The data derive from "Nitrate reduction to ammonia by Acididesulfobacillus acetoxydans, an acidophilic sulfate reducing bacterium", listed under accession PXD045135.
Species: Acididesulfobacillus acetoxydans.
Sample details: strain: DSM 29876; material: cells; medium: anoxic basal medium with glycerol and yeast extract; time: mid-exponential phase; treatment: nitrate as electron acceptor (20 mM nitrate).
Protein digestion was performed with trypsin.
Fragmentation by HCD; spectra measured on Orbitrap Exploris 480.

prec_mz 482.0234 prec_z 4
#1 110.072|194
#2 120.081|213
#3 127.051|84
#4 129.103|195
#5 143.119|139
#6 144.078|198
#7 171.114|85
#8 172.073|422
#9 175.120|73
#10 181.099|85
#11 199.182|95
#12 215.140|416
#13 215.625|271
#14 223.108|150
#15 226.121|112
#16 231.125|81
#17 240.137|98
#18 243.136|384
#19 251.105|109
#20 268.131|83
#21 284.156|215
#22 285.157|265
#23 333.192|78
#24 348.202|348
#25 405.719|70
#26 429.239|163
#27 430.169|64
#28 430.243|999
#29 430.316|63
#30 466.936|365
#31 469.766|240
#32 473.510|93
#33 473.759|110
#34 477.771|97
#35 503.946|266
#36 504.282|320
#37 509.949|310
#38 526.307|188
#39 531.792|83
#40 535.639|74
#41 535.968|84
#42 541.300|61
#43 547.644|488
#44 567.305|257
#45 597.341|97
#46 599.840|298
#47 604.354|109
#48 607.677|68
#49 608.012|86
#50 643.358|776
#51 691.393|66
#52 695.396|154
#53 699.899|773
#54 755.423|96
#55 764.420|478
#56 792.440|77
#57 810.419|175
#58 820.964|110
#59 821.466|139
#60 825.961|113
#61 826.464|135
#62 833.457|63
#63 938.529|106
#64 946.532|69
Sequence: NGLLELSFLKDKHPSAR
Estimated probability: 0.99
Could also be: none
Theoretical neutral mass: 1924.0530 Da; Precursor error: +5.9 ppm; Intensity explained: 80%; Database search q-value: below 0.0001; Protein's organism: Acididesulfobacillus acetoxydans; Residues whose order the peaks leave open: S15-A16
Peaks accounted for:
430.24 → y4
643.36 → y11++
699.90 → y12++
547.64 → y14+++
764.42 → y13++
172.07 → b2
215.14 → internal LE-CO
243.14 → internal LE
466.94 → y12+++
348.20 → y6++
504.28 → internal FLKD
509.95 → y13+++
599.84 → y10++
215.63 → y4++
285.16 → b3
567.31 → y5
469.77 → y8++
284.16 → y5++
120.08 → Imm-F
144.08 → a2
110.07 → Imm-H
526.31 → y9++
810.42 → y7
429.24 → y11+++
695.40 → y6
143.12 → internal GL-CO
821.47 → y14++ iso1
820.96 → y14++
604.35 → y16+++
938.53 → y8
477.77 → precursor-NH3++++
755.42 → y13-H2O++
171.11 → internal GL
268.13 → b3-NH3
333.19 → y3
175.12 → y1
405.72 → y7++
691.39 → y12-NH3++